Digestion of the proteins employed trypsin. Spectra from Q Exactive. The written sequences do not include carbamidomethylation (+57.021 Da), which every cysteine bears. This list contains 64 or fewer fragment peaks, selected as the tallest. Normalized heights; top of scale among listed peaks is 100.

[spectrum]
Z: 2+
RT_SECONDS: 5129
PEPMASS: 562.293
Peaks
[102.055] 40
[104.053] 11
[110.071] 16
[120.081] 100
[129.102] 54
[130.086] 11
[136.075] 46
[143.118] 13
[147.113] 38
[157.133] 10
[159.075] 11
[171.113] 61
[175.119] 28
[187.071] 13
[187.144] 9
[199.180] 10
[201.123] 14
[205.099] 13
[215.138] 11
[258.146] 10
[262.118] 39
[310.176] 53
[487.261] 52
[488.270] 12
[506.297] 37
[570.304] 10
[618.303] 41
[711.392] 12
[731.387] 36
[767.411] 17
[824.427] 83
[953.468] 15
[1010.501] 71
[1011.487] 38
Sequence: LGEGGFGPVYK
Est. probability: 75%
Not ruled out: IGEGGFGPVYK (20%)
What each peak is for the leading candidate:
102.055,imm E
120.081,imm F
129.102,y1-H2O
130.086,y1-NH3
136.075,imm Y
143.118,a2
147.113,y1
159.075,int(GE-CO)
171.113,b2
187.071,int(GE)
205.099,int(GF)
262.118,int(GGF)
310.176,y2
506.297,y4
767.411,y7
824.427,y8
953.468,y9
1010.501,y10